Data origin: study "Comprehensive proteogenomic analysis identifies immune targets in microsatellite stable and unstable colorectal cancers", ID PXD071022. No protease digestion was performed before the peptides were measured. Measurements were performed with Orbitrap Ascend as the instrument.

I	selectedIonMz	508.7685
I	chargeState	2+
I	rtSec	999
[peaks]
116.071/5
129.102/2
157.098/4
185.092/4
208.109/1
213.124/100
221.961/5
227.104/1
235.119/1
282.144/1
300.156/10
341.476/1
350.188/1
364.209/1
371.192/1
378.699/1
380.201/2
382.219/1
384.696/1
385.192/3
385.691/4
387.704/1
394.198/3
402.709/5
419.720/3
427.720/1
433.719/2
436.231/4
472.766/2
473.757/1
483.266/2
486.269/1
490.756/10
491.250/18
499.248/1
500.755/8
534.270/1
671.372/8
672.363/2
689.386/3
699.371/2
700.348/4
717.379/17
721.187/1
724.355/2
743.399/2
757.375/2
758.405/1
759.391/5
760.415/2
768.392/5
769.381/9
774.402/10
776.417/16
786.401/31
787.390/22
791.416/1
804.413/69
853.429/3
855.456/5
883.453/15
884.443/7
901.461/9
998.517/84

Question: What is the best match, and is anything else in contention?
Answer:
* QPRTPHSPP	almost certain

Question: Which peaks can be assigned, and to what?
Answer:
116.071  y1
157.098  SP-CO internal
185.092  SP internal
208.109  b2-H2O
213.124  y2
235.119  PH internal
282.144  y3-H2O
300.156  y3
350.188  b6-H2O^2+
364.209  b3-H2O
382.219  b3
394.198  b7-NH3^2+
402.709  b7^2+
483.266  b4
534.270  y5
689.386  a6
699.371  b6-H2O
700.348  b6-NH3
717.379  b6
776.417  a7
786.401  b7-H2O
787.390  b7-NH3
791.416  y7
804.413  b7
883.453  b8-H2O
884.443  b8-NH3
901.461  b8

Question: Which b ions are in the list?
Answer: b3, b4, b6, b7 and b8.

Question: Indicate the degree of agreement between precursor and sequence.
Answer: We calculate m/z 508.7672, so the error is +2.5 ppm.